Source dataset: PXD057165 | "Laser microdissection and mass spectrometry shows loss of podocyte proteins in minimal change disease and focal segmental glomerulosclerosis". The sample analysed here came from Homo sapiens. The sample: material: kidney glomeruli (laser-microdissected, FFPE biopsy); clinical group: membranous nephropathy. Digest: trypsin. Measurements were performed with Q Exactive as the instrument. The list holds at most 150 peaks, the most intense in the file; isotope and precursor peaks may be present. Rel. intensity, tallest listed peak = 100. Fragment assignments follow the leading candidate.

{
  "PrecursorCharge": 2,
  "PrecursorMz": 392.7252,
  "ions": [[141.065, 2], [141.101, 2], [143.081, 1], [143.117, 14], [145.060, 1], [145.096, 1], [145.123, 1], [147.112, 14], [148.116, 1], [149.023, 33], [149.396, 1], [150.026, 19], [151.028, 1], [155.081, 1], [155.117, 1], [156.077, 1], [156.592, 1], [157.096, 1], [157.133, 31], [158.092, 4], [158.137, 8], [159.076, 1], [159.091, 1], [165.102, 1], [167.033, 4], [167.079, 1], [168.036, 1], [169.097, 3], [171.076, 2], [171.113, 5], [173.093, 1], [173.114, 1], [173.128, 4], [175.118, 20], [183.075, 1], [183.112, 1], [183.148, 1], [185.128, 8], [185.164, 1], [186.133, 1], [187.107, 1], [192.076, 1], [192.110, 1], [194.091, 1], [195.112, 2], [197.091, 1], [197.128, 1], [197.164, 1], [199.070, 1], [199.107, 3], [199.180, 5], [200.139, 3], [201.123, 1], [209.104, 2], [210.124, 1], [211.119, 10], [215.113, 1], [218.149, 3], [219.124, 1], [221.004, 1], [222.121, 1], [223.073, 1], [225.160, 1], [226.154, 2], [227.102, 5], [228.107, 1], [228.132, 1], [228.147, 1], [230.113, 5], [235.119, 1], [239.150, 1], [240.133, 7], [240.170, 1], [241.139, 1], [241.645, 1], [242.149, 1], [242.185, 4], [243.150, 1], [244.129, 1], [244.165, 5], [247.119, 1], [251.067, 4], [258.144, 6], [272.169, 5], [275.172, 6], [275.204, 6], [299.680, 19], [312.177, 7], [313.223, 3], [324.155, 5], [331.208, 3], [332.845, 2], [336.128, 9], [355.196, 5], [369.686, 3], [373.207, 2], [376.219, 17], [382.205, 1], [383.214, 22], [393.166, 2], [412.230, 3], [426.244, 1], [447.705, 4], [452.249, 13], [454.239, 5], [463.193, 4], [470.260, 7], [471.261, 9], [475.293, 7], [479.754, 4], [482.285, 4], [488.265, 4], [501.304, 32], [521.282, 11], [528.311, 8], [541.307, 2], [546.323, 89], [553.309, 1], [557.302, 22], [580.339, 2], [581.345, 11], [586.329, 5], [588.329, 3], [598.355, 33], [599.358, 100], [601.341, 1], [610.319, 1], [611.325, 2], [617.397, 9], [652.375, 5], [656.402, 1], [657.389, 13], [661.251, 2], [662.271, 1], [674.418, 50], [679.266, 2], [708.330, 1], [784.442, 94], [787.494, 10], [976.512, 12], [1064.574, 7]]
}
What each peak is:
m/z 175.118: y1 +R
m/z 331.208: y3 +VG
m/z 557.302: y5 +PE
m/z 228.147: b2 +AR
m/z 454.239: b4 +PE
m/z 553.309: b5 +V
m/z 158.092: y1-NH3
m/z 215.113: y2-NH3
m/z 211.119: b2-NH3
m/z 426.244: a4
m/z 784.442: precursor
Possible sequences: {"ARPEVGR": 0.85}
Modifications: none
Formula: C32H57N13O10
Monoisotopic mass: 783.4351 Da
Error: +0.9 ppm
Intensity explained: 16%
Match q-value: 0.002
Neutral mass: 783.436 Da